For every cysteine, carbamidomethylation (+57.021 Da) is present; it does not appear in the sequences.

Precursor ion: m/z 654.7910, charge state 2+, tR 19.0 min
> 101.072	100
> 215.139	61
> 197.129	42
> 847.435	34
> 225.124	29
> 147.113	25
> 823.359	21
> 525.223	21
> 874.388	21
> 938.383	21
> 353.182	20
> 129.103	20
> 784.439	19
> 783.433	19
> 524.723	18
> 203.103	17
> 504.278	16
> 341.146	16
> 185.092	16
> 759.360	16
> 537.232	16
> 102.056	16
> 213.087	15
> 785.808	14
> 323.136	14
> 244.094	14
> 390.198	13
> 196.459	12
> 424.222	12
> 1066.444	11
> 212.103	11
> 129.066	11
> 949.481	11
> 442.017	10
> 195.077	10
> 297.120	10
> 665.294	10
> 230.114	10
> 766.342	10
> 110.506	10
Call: ELQDGTQM(+15.99)NEK [0.99]
PTMs: oxidation on M8 | Precursor mass error: +0.8 ppm | Explained intensity: 57% | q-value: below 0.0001 | Protein match: Cullin-2 (CUL2, A0A671YU05) | Residues whose order the peaks leave open: E1-L2, N9-E10
Fragment ions:
101.072 → Imm-Q
215.139 → a2
225.124 → b2-H2O
147.113 → y1
823.359 → y7
525.223 → b5-H2O
874.388 → y8-CH4SO
938.383 → y8
353.182 → b3-H2O
129.103 → y1-H2O
524.723 → y9-H2O 2+
759.360 → y7-CH4SO
537.232 → y4
102.056 → a1
390.198 → y3
1066.444 → y9
665.294 → y5
766.342 → y6

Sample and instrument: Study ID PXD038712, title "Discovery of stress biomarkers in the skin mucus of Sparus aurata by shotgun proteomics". This one is from Sparus aurata. The digesting enzyme was trypsin. Spectra were acquired on Q Exactive.